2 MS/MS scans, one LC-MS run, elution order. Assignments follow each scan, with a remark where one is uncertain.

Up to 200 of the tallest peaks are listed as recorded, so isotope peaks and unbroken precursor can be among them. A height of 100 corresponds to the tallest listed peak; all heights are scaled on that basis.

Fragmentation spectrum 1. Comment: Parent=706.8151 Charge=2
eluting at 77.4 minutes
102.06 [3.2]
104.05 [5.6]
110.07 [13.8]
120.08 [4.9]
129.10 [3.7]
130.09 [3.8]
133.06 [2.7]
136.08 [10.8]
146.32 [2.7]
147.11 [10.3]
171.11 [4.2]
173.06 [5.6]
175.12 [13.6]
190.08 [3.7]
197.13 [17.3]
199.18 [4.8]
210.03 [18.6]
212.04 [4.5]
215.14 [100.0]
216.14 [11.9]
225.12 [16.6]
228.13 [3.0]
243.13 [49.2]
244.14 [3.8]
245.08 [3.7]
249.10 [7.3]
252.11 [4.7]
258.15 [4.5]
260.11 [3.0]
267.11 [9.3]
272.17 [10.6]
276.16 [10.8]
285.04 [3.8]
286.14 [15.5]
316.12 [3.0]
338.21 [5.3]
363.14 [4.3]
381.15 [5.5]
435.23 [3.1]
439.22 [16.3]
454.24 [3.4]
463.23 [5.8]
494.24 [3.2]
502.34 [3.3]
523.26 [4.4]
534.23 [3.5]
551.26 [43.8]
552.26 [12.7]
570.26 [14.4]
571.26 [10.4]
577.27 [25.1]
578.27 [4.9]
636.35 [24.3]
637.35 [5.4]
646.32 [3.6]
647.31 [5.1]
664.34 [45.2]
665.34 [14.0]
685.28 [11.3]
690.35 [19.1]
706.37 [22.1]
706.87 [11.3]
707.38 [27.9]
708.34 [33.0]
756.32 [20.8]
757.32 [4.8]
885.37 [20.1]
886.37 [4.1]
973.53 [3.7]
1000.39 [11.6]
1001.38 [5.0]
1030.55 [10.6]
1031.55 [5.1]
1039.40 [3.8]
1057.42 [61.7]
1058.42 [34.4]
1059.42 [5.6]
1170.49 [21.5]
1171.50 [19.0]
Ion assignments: none
Proposed sequence: unknown

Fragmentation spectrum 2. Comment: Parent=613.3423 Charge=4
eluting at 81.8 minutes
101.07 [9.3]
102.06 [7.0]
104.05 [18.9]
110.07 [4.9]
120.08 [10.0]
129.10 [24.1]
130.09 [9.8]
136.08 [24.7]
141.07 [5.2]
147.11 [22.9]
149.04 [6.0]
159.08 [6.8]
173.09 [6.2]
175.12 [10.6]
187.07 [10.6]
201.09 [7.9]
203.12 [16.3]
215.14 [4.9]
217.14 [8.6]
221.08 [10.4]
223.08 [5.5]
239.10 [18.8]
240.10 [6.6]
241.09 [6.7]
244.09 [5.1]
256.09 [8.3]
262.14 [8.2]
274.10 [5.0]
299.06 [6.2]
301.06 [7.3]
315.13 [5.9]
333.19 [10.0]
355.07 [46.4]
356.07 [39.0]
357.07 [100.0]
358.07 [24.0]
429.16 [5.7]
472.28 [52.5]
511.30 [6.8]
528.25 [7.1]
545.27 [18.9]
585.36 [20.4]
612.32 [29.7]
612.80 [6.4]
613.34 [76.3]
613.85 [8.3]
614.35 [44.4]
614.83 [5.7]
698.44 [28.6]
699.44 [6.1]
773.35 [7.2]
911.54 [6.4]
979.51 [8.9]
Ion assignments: none
Proposed sequence: unidentified

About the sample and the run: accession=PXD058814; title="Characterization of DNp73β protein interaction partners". The biological source of the sample is Homo sapiens. The study characterises the protein interaction partners of the p73 isoform DNp73beta. Saos-2 osteosarcoma cells were transduced with adenoviral vectors expressing DNp73beta, and co-immunoprecipitates were analysed by LC-MS/MS against control pull-downs, in two separate measurement batches. Experimental condition: strain: Saos-2; material: cells; genotype: adenoviral overexpression of DNp73beta; extract: co-immunoprecipitate. The digest was prepared with trypsin. Which instrument and fragmentation? Q Exactive HF and HCD.